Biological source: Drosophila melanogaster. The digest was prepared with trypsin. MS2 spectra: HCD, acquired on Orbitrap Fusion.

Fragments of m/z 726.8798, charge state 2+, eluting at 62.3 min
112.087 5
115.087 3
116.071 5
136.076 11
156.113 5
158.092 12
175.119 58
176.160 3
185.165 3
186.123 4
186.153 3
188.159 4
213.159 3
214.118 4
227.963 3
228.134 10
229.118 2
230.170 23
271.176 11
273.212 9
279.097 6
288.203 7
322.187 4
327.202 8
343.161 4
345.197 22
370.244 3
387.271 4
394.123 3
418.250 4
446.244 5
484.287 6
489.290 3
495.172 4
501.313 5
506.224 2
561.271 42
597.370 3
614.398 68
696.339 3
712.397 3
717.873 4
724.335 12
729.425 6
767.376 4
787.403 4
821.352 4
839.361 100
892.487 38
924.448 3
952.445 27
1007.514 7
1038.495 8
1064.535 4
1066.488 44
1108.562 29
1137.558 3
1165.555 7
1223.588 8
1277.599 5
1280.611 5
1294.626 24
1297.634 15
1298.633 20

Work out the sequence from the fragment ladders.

The precursor is at m/z 726.8798, its charge is 2+, and its neutral mass is 1451.745 Da.

y ladder (C-terminus first), start = water + proton (19.018):
y1 175.119: +156.101 = R
y2 288.203: +113.084 = L/I
y3 387.271: +99.068 = V
y4 501.313: +114.042 = N
y5 614.398: +113.085 = L/I
y6 729.425: +115.027 = D
y7 892.487: +163.062 = Y
y8 1007.514: +115.027 = D
y9 1108.562: +101.048 = T
Taking the last y ion from MH+ leaves 344.19 = D with the terminal +229.16

Start at 1.007 (a proton) and follow the b series from the N-terminus:
b1 345.197: +344.190 = D with the terminal +229.16
b2 446.244: +101.047 = T
b3 561.271: +115.027 = D
b4 724.335: +163.064 = Y
b5 839.361: +115.026 = D
b6 952.445: +113.084 = L/I
b7 1066.488: +114.043 = N
b8 1165.555: +99.067 = V
Going from the last b ion to the whole peptide (MH+ minus water): 269.19 = possibly L/I + R

The matched peptide is [+229.1629]-DTDYDLNVLR, calculated mass 1451.746 Da. The mass differences alone cannot distinguish L from I.

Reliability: firm, 99%
Fragment assignments: 112.087 [immonium R-NH3], 136.076 [immonium Y], 158.092 [y1-NH3], 175.119 [y1], 185.165 [VL-CO internal], 186.123 [NV-CO internal], 213.159 [VL internal], 214.118 [NV internal], 228.134 [LN internal], 229.118 [DL internal], 230.170 [intact tag], 271.176 [y2-NH3], 279.097 [DY internal], 288.203 [y2], 327.202 [LNV internal], 343.161 [DLN internal], 345.197 [b1], 370.244 [y3-NH3], 387.271 [y3], 394.123 [DYD internal], 418.250 [a2], 446.244 [b2], 484.287 [y4-NH3], 495.172 [TDYD internal], 501.313 [y4], 506.224 [YDLN internal], 561.271 [b3], 597.370 [y5-NH3], 614.398 [y5], 696.339 [a4], 712.397 [y6-NH3], 717.873 [p-H2O(2+)], 724.335 [b4], 729.425 [y6], 821.352 [b5-H2O], 839.361 [b5], 892.487 [y7], 924.448 [a6], 952.445 [b6], 1007.514 [y8], 1038.495 [a7], 1066.488 [b7], 1108.562 [y9], 1137.558 [a8], 1165.555 [b8]